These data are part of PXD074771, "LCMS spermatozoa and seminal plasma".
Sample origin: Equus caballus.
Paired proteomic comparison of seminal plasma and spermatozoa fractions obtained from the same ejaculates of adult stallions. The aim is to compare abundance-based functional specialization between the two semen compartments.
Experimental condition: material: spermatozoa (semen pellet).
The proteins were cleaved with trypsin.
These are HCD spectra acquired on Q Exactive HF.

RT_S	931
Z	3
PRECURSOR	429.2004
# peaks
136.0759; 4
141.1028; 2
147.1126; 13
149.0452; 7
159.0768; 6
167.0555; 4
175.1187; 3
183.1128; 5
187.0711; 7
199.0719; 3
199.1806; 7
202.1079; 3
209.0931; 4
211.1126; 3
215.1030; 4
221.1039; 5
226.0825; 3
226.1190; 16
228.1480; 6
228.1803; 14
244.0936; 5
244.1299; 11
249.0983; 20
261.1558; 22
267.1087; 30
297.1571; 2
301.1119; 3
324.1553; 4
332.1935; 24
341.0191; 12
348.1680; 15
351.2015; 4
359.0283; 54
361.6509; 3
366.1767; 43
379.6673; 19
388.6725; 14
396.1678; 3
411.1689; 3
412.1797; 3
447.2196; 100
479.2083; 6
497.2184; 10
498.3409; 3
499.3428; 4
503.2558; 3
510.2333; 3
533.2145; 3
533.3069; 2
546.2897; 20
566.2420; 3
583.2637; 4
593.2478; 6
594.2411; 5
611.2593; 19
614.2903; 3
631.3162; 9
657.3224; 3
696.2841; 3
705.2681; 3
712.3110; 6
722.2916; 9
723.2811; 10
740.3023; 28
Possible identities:
- EHVMNEVDANK (prob. 99%)
Mass error: +2.0 ppm; Cleavages seen: 9 of 10; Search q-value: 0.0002
Peak identities: {"y1": 147.11, "int. DA-CO": 159.08, "int. DA": 187.07, "int. VD": 215.10, "int. NE-H2O": 226.08, "int. NE": 244.09, "y2-NH3": 244.13, "b2-H2O": 249.10, "y2": 261.16, "b2": 267.11, "int. DAN": 301.11, "y3": 332.19, "b3-H2O": 348.17, "b6-H2O(2+)": 361.65, "b3": 366.18, "y4": 447.22, "b4-H2O": 479.21, "b4": 497.22, "y5": 546.29, "a5": 583.26, "b5-H2O": 593.25, "b5": 611.26, "y6-H2O": 657.32, "a6": 712.31, "b6-H2O": 722.29, "b6-NH3": 723.28, "b6": 740.30}